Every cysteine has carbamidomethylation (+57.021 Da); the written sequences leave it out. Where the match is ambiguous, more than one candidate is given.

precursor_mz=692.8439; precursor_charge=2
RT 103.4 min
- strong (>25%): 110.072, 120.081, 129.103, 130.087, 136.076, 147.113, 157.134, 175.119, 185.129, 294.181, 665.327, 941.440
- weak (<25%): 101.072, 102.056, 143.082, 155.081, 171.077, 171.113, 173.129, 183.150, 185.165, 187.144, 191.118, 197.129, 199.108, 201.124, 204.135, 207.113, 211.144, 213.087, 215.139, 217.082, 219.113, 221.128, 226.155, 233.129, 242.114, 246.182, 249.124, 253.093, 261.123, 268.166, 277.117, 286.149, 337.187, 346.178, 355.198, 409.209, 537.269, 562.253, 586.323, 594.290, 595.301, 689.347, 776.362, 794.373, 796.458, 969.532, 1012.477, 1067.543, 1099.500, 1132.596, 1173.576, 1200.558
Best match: ALTSAFEAGGADFK
Reliability: 99%
Chemical formula: C62H93N15O21; Calculated monoisotopic mass: 1383.6670 Da; Bond coverage: 11 of 13; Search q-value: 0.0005
Explained peaks: 120.081 = immonium F, 157.134 = a2, 147.113 = y1, 185.129 = b2, 294.181 = y2, 129.103 = y1-H2O, 665.327 = y7, 941.440 = y9, 130.087 = y1-NH3, 219.113 = internal AF, 594.290 = y6, 191.118 = internal AF-CO, 187.144 = internal LT-CO, 794.373 = y8, 277.117 = internal FE, 102.056 = immonium E, 215.139 = internal LT, 1012.477 = y10, 249.124 = internal FE-CO, 1099.500 = y11, 776.362 = y8-H2O, 409.209 = y3, 1200.558 = y12, 197.129 = internal LT-H2O, 268.166 = b3-H2O, 355.198 = b4-H2O, 537.269 = y5

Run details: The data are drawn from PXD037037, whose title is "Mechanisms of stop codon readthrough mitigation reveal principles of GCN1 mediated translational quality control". Species listed for the study: Caenorhabditis elegans and Homo sapiens. Digestion of the proteins employed trypsin. Mass spectrometer Q Exactive HF, fragmentation HCD.